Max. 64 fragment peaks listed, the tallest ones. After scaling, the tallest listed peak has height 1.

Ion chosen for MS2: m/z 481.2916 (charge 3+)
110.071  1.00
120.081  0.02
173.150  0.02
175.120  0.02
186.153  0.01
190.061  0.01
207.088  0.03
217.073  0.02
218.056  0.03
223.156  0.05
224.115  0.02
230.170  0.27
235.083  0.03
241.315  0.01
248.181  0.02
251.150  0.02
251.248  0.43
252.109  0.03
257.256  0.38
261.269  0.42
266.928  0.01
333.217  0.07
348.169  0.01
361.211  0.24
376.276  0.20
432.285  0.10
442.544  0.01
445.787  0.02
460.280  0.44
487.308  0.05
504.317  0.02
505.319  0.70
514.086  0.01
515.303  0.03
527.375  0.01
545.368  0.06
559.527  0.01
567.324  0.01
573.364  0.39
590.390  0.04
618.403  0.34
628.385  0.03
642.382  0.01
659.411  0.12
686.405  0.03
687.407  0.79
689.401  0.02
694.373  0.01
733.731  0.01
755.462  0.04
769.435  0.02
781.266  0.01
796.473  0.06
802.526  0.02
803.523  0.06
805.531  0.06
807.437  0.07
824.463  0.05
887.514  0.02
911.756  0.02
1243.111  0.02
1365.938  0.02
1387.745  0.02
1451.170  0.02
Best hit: (tmt)-MVINHIEK(tmt) (99%)
Modified residues: a TMT 6/10/11-plex tag on the N-terminus and a TMT 6/10/11-plex tag on K8; Molecular formula: C59[13C]8H114N14[15N]2O16S; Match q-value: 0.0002; Order taken from the database: none
Identified fragments:
110.07 → immonium H
687.41 → b4
505.32 → y2
460.28 → b2
573.36 → b3
618.40 → y3
230.17 → intact tag
361.21 → b1
376.28 → y1
659.41 → a4
432.29 → a2
807.44 → b5-NH3
333.22 → a1
796.47 → a5
545.37 → a3
487.31 → y2-H2O
223.16 → internal HI-CO
824.46 → b5
755.46 → y4
252.11 → internal NH
224.12 → internal NH-CO
251.15 → internal HI

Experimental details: Species sampled: Mytilus galloprovincialis. The sample: run type: fraction series; material: gills; mixed conditions: control, solvent control (acetone) and TDCPP 10 µg/L at 7 and 28 days; extract: high pH reversed-phase peptide fraction; fraction: fraction 6. Digestion was done with trypsin. Mass spectrometer: LTQ Orbitrap Elite.